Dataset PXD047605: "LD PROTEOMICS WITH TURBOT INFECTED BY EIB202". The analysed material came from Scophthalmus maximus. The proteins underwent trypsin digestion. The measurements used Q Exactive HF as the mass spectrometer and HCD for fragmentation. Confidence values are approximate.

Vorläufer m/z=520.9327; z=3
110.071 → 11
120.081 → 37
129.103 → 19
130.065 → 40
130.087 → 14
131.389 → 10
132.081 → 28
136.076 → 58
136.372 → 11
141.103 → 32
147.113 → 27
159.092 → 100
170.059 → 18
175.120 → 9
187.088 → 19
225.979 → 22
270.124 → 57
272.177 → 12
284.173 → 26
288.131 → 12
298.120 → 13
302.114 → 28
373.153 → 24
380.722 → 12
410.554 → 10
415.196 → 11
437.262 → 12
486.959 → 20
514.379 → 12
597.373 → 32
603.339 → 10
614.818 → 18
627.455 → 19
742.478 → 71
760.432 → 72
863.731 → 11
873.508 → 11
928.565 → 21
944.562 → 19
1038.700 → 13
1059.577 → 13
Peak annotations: 110.071: immonium H, 129.103: y1-H2O, 130.087: y1-NH3, 136.076: immonium Y, 147.113: y1, 159.092: immonium W, 284.173: y2, 288.131: a2, 298.120: b2-H2O, 302.114: int(WD), 373.153: int(WDA), 380.722: y6 2+, 437.262: y7 2+, 597.373: y5, 614.818: y10-NH3 2+, 760.432: y6, 873.508: y7, 944.562: y8, 1059.577: y9
Candidate peptides:
1. EWWDAIYSLIHK (99%)
Modifications: none
Chemical formula: C76H105N17O19
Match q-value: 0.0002
Measured neutral mass: 1559.776 Da
Order not fixed by the main ion series: E1-W3, S8-I10